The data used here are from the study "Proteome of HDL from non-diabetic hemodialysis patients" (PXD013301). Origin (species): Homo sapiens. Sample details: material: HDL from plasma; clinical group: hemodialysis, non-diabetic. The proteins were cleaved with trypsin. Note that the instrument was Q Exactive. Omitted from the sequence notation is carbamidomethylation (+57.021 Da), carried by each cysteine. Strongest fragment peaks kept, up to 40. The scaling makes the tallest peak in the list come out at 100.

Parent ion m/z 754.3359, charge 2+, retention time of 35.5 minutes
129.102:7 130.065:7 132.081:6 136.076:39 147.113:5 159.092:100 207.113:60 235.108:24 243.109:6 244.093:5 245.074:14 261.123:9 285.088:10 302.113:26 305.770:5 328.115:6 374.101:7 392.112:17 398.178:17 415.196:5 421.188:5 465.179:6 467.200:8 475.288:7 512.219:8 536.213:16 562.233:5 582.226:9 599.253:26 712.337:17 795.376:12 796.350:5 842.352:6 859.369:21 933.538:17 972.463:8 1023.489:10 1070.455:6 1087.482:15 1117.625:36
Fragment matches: 261.12 = y2 +QN, 398.18 = y3 +H, 512.22 = y4 +N, 599.25 = y5 +S, 712.34 = y6 +I, 859.37 = y7 +M[+15.9949], 972.46 = y8 +I, 1087.48 = y9 +D, 235.11 = b2 +AY, 421.19 = b3 +W, 536.21 = b4 +D, 243.11 = y2-18, 244.09 = y2-17, 582.23 = y5-17, 795.38 = y7-64, 842.35 = y7-17, 1023.49 = y9-64, 1070.46 = y9-17, 207.11 = a2, 302.11 = int WD, 415.20 = int WDI, 465.18 = int YWD, 467.20 = int SNHQ, 562.23 = int WDIM[+15.9949], 136.08 = immonium Y, 159.09 = immonium W
Potential peptides:
1. AYWDIM[+15.9949]ISNHQN	0.99
Molecular formula: C66H94N18O21S | Theoretical neutral mass: 1506.6562 Da | Mass error: +0.7 ppm | Bond coverage: 9 of 11 | From protein: Serum amyloid A-4 protein (SAA4, P35542) | Protein positions: 38-49 | Observed mass: 1506.657 Da | Residues the ladder does not order: A1-Y2, Q11-N12